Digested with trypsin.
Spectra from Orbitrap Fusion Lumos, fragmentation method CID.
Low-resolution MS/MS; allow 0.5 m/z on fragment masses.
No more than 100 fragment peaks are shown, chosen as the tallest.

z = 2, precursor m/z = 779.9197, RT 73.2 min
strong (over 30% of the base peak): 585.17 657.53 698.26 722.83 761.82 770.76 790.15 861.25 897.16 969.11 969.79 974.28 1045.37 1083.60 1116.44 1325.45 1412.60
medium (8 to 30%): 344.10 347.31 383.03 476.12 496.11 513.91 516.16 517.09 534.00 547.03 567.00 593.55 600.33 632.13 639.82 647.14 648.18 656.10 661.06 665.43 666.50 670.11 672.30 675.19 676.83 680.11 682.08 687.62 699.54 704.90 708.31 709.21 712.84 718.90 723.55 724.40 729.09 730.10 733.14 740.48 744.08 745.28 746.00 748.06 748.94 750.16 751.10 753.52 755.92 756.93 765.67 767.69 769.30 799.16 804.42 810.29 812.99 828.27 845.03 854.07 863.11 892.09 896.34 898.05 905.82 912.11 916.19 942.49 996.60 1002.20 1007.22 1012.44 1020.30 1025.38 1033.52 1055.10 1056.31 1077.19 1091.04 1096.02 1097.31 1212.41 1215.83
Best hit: TELVAAIAENAEISK [confident, 99%]
Mods: none | Molecular formula: C67H115N17O25 | Error: -0.1 ppm | Cleavages seen: 12 of 14 | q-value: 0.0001 | Order taken from the database: T1-L3
Ion assignments: 476.12 y4 | 547.03 y5 | 661.06 y6 | 790.15 y7 | 861.25 y8 | 974.28 y9 | 1045.37 y10 | 1116.44 y11 | 344.10 b3 | 585.17 b6 | 698.26 b7 | 769.30 b8 | 1012.44 b10 | 1212.41 b12 | 1325.45 b13 | 1412.60 b14 | 496.11 b5-H2O | 770.76 precursor-H2O++